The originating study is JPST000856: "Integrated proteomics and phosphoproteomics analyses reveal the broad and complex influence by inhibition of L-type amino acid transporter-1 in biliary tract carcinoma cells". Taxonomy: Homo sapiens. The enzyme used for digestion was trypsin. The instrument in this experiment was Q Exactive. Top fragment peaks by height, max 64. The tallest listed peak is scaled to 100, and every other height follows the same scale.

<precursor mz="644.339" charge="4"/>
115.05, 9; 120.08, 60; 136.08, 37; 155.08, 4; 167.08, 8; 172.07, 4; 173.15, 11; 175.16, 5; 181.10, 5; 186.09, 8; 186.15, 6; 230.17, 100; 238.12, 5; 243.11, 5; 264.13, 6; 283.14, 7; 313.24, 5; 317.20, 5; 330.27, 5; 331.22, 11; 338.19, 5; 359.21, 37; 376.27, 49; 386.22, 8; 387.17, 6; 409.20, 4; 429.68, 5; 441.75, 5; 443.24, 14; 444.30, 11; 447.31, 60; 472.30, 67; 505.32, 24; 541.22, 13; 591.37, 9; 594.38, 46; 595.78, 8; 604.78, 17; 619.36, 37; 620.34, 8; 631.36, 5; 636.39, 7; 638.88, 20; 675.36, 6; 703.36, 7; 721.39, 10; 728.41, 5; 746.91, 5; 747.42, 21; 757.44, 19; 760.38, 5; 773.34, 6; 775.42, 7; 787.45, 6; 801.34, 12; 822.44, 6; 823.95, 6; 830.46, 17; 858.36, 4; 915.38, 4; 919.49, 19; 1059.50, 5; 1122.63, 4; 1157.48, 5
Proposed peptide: [+229.1629]-ELFQT[+79.9663]PGTDK[+229.1629]PTTDEK[+229.1629], confident
Molecular formula: C102[13C]12H184N22[15N]3O39P | Theoretical neutral mass: 2573.3235 Da | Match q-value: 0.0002 | Taxon: Homo sapiens | Order not shown by the fragments: T8-D9
Fragment assignments: 376.27 (y1), 505.32 (y2), 620.34 (y3), 721.39 (y4), 822.44 (y5), 919.49 (y6), 638.88 (y7++), 746.91 (y9++), 775.42 (y10++), 823.95 (y11++), 359.21 (b1), 472.30 (b2), 619.36 (b3), 747.42 (b4), 830.46 (b5-H3PO4), 331.22 (a1), 444.30 (a2), 591.37 (a3), 155.08 (internal PG), 631.36 (internal GTDK[+229.1629]), 728.41 (internal PGTDK[+229.1629]), 120.08 (F immonium), 230.17 (tag ion)